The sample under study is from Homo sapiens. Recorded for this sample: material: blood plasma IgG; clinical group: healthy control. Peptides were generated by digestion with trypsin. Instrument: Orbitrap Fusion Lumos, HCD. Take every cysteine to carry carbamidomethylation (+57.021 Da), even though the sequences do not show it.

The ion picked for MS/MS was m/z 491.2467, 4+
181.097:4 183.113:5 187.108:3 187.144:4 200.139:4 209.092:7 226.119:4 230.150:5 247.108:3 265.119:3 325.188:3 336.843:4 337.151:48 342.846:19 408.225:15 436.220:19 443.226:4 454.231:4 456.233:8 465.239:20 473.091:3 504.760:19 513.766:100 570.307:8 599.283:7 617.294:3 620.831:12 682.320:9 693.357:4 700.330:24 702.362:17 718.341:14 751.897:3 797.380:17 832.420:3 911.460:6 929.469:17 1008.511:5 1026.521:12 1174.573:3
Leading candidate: unknown
Precursor neutral mass: 1960.958 Da